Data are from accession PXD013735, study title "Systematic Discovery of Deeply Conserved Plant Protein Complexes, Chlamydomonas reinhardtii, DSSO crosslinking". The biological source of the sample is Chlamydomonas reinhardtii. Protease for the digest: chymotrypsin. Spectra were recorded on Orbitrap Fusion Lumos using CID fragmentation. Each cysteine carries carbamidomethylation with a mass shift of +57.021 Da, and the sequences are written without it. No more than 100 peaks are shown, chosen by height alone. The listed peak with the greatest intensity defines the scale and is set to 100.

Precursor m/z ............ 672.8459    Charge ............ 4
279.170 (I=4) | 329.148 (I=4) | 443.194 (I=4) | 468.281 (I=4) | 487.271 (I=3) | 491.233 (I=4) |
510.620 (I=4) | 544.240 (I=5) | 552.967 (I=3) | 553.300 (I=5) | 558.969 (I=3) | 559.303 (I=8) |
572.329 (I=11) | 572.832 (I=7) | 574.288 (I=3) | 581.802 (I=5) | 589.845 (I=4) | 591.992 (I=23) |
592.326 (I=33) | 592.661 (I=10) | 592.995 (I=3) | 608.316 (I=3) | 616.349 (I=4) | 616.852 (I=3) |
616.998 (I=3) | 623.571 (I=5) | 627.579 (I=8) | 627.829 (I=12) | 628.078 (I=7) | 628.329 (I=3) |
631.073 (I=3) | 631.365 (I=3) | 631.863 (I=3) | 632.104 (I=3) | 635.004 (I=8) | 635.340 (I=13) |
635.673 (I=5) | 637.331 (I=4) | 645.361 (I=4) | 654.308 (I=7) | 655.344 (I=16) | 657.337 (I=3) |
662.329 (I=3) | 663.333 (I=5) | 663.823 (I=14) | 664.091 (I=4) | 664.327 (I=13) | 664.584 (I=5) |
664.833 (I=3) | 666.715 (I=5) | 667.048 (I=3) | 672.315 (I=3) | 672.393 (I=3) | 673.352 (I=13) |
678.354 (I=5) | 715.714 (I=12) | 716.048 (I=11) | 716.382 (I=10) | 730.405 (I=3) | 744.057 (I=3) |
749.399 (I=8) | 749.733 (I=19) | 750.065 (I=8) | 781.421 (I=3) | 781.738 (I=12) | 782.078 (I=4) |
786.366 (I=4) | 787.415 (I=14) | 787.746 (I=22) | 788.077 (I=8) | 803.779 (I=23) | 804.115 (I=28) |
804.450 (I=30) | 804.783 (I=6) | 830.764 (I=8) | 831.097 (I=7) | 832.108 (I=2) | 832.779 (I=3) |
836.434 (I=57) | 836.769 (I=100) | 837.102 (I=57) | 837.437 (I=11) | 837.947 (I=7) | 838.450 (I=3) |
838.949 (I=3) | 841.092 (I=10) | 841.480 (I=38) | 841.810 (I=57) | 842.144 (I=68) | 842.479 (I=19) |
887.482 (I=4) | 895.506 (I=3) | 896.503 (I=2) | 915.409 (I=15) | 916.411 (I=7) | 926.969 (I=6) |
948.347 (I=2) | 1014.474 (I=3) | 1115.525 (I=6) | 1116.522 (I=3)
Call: KVHRIEAPSNVVETNVEELTNFY (confidence 99%)
Mods: none
Molecular formula: C119H186N32O39
Error: -0.4 ppm
Bonds covered: 9 of 22
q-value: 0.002
Order taken from the database: K1-V11, V12-E13, T14-N15, E18-L19
Explained peaks: 836.77 b22 3+ M+1 | 837.10 b22 3+ M+2 | 836.43 b22 3+ | 592.33 b16 3+ M+1 | 591.99 b16 3+ | 787.75 b21 3+ M+1 | 749.73 b20 3+ M+1 | 915.41 y7 | 787.42 b21 3+ | 635.34 b17 3+ M+1 | 715.71 b19 3+ | 716.05 b19 3+ M+1 | 837.44 b22 3+ M+3 | 716.38 b19 3+ M+2 | 592.66 b16 3+ M+2 | 750.07 b20 3+ M+2 | 749.40 b20 3+ | 788.08 b21 3+ M+2 | 635.00 b17 3+ | 916.41 y7 M+1 | 635.67 b17 3+ M+2 | 544.24 y4 | 616.35 b11 2+ | 329.15 y2 | 786.37 y6 | 887.48 b16 2+ | 443.19 y3 | 558.97 b15 3+ | 730.41 b13 2+ | 616.85 b11 2+ M+1 | 487.27 b13 3+ | 1014.47 y8 | 593.00 b16 3+ M+3